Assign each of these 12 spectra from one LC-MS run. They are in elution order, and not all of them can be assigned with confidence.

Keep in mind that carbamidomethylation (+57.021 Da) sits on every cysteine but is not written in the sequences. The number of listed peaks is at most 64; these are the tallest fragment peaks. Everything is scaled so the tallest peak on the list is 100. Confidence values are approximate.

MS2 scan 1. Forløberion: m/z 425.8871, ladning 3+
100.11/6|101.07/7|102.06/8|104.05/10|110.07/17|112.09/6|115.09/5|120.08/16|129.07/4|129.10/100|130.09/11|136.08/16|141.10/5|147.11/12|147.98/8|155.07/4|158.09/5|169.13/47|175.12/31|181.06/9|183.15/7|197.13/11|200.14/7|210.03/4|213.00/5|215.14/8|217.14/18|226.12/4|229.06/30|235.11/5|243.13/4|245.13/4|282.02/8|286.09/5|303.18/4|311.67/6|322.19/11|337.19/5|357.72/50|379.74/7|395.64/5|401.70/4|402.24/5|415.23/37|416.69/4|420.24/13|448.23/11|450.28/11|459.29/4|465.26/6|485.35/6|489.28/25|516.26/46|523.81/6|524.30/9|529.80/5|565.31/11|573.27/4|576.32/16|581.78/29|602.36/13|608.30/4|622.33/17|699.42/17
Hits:
* LMSDN[+0.9840]GVRVQR, probability 99%
Formula: C51H90N18O18S
Precursor mass error: -0.5 ppm
Interpreted peaks:
101.07 Q immonium
104.05 M immonium
112.09 R-17 immonium
158.09 y1-17
175.12 y1
217.14 a2
245.13 b2
303.18 y2
357.72 y6^2
402.24 y3
415.23 y7^2
516.26 y9^2
573.27 y10-17^2
581.78 y10^2

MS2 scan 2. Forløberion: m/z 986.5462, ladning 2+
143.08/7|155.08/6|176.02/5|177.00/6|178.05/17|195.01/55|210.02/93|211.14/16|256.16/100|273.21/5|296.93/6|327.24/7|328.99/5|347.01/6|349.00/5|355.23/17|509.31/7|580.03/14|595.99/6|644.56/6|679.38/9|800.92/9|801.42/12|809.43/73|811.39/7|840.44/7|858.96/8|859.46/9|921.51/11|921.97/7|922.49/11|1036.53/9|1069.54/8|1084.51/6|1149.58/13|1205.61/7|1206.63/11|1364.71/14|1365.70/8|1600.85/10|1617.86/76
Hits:
* AALVPGVTQVDNKSGFLQK, probability 90%
Formula: C88H146N24O27
Precursor mass error: -0.5 ppm
Interpreted peaks:
143.08 b2
155.08 internal PG
256.16 b3
327.24 a4
355.23 b4
509.31 b6
679.38 y6
800.92 y15-17^2
801.42 y15-17^2 M+1
809.43 y15^2
858.96 y16^2
859.46 y16^2 M+1
921.51 y8
1364.71 y12
1617.86 y15

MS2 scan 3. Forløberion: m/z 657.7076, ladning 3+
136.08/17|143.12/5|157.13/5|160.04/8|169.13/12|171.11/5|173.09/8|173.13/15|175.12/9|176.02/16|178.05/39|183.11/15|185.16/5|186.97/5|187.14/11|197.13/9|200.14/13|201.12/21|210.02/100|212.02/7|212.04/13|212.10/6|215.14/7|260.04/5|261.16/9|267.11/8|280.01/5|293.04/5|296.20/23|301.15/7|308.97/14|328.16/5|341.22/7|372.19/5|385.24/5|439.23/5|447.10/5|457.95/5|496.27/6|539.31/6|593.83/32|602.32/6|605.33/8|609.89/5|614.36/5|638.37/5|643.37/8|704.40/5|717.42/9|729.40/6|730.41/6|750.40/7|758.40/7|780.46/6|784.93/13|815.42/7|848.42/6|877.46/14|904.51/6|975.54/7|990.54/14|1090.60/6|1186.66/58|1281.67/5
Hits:
* VTLAQTAVPVLCGSALKNK via the M+1 peak, probability 98%
Formula: C86H152N24O26S
Interpreted peaks:
173.13 a2
183.11 b2-18
201.12 b2
261.16 y2
296.20 b3-18
301.15 internal AQT
372.19 internal AQTA
385.24 b4
439.23 y8^2
496.27 b5-17
593.83 y11^2
643.37 y12^2
717.42 y7
729.40 y14^2
784.93 y15-17^2
877.46 y8
990.54 y9
1186.66 y11

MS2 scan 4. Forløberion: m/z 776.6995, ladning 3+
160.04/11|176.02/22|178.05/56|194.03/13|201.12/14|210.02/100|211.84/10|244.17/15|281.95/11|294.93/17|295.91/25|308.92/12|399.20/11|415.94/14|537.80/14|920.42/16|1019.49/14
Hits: no reliable match

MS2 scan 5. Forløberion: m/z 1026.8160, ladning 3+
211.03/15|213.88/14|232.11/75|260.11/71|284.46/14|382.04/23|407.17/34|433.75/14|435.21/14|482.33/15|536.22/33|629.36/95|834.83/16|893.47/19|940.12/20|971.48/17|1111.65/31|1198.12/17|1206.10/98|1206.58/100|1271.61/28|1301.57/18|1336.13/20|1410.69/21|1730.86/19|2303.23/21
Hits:
* CVFEMPNENDKLNDMEPSKAVPLNASK via the M+1 peak, probability 60%
Interpreted peaks:
232.11 a2
260.11 b2
407.17 b3
536.22 b4
629.36 y6
940.12 y25^3
1111.65 y11
1206.10 y22^2
1271.61 y23^2
1336.13 y24^2

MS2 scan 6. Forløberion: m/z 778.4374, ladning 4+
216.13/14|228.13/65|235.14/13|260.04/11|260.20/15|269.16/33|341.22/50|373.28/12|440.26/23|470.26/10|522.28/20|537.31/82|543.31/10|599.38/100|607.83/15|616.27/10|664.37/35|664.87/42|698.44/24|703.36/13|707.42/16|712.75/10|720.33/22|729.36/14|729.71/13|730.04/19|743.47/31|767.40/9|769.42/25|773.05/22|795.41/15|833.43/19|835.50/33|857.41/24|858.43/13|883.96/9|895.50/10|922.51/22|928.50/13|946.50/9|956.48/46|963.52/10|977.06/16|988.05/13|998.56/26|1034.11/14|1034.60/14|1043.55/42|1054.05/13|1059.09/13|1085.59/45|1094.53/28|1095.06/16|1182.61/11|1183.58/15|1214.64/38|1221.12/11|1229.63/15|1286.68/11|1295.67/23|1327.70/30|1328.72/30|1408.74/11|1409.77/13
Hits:
* GLDPARVNVPVIGGHAGKTIIPLISQCTPK via the M+2 peak, probability 60%
Interpreted peaks:
228.13 internal IGG
522.28 y9^2
616.27 y5-17
664.37 y19^3
664.87 b14-17^2
720.33 y6
833.43 y7
922.51 b9
928.50 y8-18
946.50 y8
977.06 b20^2
1043.55 y9
1085.59 y21-17^2
1328.72 b14-17

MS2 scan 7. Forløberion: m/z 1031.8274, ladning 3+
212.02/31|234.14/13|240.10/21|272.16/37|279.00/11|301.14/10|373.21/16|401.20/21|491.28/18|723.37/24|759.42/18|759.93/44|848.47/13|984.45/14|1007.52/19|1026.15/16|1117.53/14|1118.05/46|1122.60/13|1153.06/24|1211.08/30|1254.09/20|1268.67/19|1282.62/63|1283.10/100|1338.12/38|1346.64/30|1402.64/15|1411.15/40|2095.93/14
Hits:
* TGIEQGSDAGYLCESQKFGELVMTKESK via the M+1 peak, probability 90%
Formula: C131H210N34O48S2
Interpreted peaks:
234.14 y2
272.16 b3
401.20 b4
491.28 y4
723.37 y6
1007.52 y17^2
1117.53 y19^2
1153.06 y20^2
1254.09 y22^2
1268.67 y11
1282.62 y23^2
1338.12 y24-17^2
1346.64 y24^2
1402.64 y25-17^2
1411.15 y25^2

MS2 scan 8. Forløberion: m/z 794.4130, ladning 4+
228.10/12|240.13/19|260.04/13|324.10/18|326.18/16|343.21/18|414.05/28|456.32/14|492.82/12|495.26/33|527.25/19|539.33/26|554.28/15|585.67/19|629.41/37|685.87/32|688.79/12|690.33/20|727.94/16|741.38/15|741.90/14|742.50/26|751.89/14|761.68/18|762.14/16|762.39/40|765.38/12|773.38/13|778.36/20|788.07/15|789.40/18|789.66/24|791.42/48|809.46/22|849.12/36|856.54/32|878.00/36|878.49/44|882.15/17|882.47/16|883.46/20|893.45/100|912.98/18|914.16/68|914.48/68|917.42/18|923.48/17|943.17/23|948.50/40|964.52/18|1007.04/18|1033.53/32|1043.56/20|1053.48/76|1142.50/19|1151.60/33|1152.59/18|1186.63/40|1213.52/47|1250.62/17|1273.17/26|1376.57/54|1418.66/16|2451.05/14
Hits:
* VAMSHFEPNEYIHYDLLEKNINIVRK via the M+2 peak, probability 90%
Formula: C144H222N38O41S
Interpreted peaks:
492.82 y8^2
585.67 y14^3
629.41 y5
727.94 y12^2
742.50 y6
778.36 b13^2
789.40 precursor-18^4
789.66 precursor-17^4
809.46 y13^2
856.54 y7
878.00 y14^2
1142.50 b10
1418.66 b12

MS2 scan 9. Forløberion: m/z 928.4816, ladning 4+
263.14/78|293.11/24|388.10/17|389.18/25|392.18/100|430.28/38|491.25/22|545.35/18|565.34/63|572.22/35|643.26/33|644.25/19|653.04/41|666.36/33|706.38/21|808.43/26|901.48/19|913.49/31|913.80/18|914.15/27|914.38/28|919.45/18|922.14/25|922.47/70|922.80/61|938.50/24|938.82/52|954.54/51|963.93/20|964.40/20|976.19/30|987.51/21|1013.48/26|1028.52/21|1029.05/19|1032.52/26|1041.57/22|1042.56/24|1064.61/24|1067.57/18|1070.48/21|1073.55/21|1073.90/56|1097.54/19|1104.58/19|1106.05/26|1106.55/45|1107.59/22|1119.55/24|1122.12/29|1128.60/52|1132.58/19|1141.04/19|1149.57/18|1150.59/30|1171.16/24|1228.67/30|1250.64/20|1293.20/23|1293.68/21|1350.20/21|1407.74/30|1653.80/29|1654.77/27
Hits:
* YVEVYEINNEDVDALMKSLQVKSSPVVNDGVVR via the M+2 peak, probability 85%
Formula: C162H262N42O55S
Interpreted peaks:
263.14 b2
392.18 b3
430.28 y4
491.25 b4
938.50 y26^3
954.54 y9
976.19 y27^3
1013.48 b17^2
1041.57 y10
1073.55 y29^3
1106.55 y30^3
1128.60 y11
1149.57 y31^3
1171.16 y22^2
1228.67 y23^2
1293.20 y24^2
1350.20 y25^2

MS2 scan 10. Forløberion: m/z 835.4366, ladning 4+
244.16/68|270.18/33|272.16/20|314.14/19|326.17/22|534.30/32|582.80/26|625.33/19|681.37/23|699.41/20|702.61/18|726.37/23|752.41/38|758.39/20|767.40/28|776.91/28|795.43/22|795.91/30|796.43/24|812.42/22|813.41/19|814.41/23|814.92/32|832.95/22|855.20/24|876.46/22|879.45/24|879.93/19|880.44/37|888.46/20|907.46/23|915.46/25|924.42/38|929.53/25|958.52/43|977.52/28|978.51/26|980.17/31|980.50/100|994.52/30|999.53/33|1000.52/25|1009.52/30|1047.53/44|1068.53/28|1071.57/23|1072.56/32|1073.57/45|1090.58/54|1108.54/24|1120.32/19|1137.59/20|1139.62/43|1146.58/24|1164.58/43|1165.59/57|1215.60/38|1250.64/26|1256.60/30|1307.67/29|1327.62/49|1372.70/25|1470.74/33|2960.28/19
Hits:
* VVAEPVELAQEFRKFDLNSPWEAFPVYR via the M+2 peak, probability 55%
* VVAEPVELAQEFRKFDLN[+0.9840]SPWEAFPVYR via the M+1 peak, probability 25%
* VVAEPVELAQ[+0.9840]EFRKFDLNSPWEAFPVYR via the M+1 peak, probability 10%
The extra dalton could be deamidation or an isotope peak.
Interpreted peaks (best match):
270.18 b3
326.17 internal EPV
534.30 y4
582.80 y9^2
681.37 y5
726.37 b13-17^2
752.41 y6
977.52 b17-18^2
980.17 y24^3
980.50 y24^3 M+1
1000.52 b26^3
1146.58 y9-18
1164.58 y9
1165.59 b11
1250.64 y20^2

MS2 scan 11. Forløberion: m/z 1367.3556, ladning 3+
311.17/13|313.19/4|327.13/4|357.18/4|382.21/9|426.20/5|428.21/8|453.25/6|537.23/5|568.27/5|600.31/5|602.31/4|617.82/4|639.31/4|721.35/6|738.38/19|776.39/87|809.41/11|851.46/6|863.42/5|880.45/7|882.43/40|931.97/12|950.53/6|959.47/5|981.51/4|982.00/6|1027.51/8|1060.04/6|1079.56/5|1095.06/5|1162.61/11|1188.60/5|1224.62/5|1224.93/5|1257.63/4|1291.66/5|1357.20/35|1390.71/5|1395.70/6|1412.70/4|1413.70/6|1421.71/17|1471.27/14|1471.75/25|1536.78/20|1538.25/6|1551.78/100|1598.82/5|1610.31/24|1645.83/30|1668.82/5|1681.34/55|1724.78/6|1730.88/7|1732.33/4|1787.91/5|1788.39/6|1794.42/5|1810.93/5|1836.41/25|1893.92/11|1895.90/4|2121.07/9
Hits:
* ALQDPNVAAFMVEPIQGEAGVVVPDPGYLMGVRELCTR via the M+1 peak, probability 90%
Formula: C180H288N48O55S3
Interpreted peaks:
311.17 internal PNV
313.19 b3
327.13 internal DPN
357.18 internal LQD
382.21 internal PNVA
428.21 b4
453.25 internal PNVAA
600.31 internal PNVAAF
617.82 y10^2
639.31 b6
721.35 b7-17
738.38 b7
776.39 y13^2
809.41 b8
863.42 b9-17
880.45 b9
882.43 y15^2
931.97 y16^2
981.51 y17^2
1027.51 b10
1095.06 y20^2
1257.63 b12
1357.20 y25^2
1412.70 y26-18^2
1421.71 y26^2
1471.27 y27^2
1536.78 y28^2
1551.78 y13
1610.31 y29^2
1645.83 y30^2
1681.34 y31^2
1730.88 y32^2
1787.91 y33^2
1836.41 y34^2
1893.92 y35^2

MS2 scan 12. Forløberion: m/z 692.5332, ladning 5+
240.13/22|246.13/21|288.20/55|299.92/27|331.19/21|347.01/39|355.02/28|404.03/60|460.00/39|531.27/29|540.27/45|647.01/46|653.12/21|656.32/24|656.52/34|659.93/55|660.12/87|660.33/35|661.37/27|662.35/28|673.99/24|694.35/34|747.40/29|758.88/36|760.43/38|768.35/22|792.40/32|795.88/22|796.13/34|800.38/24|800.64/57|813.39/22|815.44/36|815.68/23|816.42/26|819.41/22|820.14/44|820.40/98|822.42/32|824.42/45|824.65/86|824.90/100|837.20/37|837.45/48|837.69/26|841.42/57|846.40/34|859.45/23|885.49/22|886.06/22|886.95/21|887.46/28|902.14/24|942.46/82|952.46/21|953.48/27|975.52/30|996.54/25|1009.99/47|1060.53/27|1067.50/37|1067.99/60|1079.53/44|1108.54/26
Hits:
* YPIEHGIITNWDDMEKIWHHTFYNELR via the M+1 peak, probability 65%
* YPIEHGIITN[+0.9840]WDDMEKIWHHTFYNELR, probability 20%
The extra dalton could be deamidation or an isotope peak.
Interpreted peaks (best match):
288.20 y2
540.27 y8^2
694.35 y5
792.40 b7-18
822.42 y12^2
841.42 y6
886.95 y13^2
942.46 y7
952.46 y14^2
1009.99 y15^2
1067.50 y16^2
1067.99 y16^2 M+1
1079.53 y8

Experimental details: Species listed for the study: Homo sapiens and Mus musculus. The sample was digested using trypsin. The instrument used was Q Exactive.